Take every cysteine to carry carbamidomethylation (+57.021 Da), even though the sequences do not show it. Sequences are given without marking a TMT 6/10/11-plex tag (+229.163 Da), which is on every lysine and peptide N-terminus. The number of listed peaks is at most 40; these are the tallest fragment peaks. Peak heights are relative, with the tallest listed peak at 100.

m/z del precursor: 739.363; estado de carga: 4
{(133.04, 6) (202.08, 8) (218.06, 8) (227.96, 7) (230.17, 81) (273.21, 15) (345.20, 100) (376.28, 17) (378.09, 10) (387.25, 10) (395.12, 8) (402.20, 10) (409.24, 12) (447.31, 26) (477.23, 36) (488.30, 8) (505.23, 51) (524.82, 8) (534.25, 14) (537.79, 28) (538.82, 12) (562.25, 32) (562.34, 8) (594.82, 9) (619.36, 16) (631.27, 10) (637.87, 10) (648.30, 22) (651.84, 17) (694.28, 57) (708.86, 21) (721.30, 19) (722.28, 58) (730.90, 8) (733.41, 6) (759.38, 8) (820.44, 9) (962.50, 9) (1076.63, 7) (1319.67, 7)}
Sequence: DKDAADGGNNTSGGGTGSNSNGDAK
Match confidence: 99%
Theoretical neutral mass: 2953.4218 Da; Explained intensity: 45%; Cleavages seen: 13 of 24; Source protein: PTB domain-containing adapter protein ced-6 (ced-6, Q7JUY7); Organism: Drosophila melanogaster; Precursor neutral mass: 2953.423 Da; Residues the ladder does not order: K2-D3, A4-D6, S12-N19
What each peak is:
{(133.04, 6)[?] (202.08, 8)[int(SGG)] (218.06, 8)[?] (227.96, 7)[?] (230.17, 81)[cleaved tag] (273.21, 15)[?] (345.20, 100)[b1] (376.28, 17)[y1] (378.09, 10)[?] (387.25, 10)[?] (395.12, 8)[?] (402.20, 10)[?] (409.24, 12)[b3++] (447.31, 26)[y2] (477.23, 36)[?] (488.30, 8)[?] (505.23, 51)[?] (524.82, 8)[?] (534.25, 14)[?] (537.79, 28)[b6++] (538.82, 12)[?] (562.25, 32)[?] (562.34, 8)[y3] (594.82, 9)[b8++] (619.36, 16)[y4] (631.27, 10)[?] (637.87, 10)[?] (648.30, 22)[?] (651.84, 17)[b9++] (694.28, 57)[?] (708.86, 21)[b10++] (721.30, 19)[?] (722.28, 58)[?] (730.90, 8)[?] (733.41, 6)[y5] (759.38, 8)[b11++] (820.44, 9)[y6] (962.50, 9)[?] (1076.63, 7)[?] (1319.67, 7)[?]}

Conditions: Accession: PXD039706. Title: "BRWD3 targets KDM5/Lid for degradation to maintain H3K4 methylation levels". Biological source: Drosophila melanogaster. Recorded for this sample: material: embryos; time: 18-24 h after egg laying; extract: anti-HA immunoprecipitation; mixed conditions: BRWD3-HA IP and Oregon-R control IP, 3 replicates each. The protease used was trypsin. The spectra come from Orbitrap Fusion, and fragmentation was by HCD.